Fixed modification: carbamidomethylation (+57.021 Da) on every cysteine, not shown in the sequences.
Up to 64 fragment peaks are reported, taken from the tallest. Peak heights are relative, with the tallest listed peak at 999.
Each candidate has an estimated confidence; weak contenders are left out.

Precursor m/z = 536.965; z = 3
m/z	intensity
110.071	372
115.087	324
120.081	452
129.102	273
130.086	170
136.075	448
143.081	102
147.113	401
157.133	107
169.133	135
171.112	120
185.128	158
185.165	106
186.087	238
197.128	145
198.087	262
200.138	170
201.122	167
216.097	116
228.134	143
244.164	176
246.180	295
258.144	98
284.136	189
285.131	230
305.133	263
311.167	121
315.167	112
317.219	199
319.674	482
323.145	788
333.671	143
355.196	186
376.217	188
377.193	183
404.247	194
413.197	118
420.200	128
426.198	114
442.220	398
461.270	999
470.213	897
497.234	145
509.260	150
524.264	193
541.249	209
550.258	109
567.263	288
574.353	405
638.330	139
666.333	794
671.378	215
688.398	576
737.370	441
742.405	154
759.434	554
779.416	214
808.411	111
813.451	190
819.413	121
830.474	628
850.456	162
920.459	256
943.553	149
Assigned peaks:
mz,ion
147.113,y1
246.180,y2
317.219,y3
404.247,y4
461.270,y5
574.353,y6
688.398,y7
759.434,y8
830.474,y9
943.553,y10
186.087,b2
323.145,b3
470.213,b4
567.263,b5
284.136,b5²⁺
666.333,b6
333.671,b6²⁺
779.416,b7
850.456,b8
129.102,y1-H2O
130.086,y1-NH3
671.378,y7-NH3
742.405,y8-NH3
813.451,y9-NH3
305.133,b3-H2O
509.260,b10-H2O²⁺
638.330,b13-NH3²⁺
442.220,a4
115.087,internal AA-CO
143.081,internal AA
157.133,internal IA-CO
169.133,internal PV-CO
171.112,internal LG
185.128,internal IA
197.128,internal PV
198.087,internal GSA-H2O
200.138,internal NL-CO
216.097,internal GSA
228.134,internal NL
258.144,internal LGS
315.167,internal GSAV
110.071,H immonium
120.081,F immonium
Potential peptides:
1) GQHFPVIAANLGSAVK, 99%
Monoisotopic mass: 1607.8784 Da | Bonds covered: 14 of 15 | Neutral mass: 1607.873 Da | Order not shown by the fragments: G1-Q2

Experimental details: Sample details: run type: standard. Fragmentation was done with HCD. Source: synthetic peptides.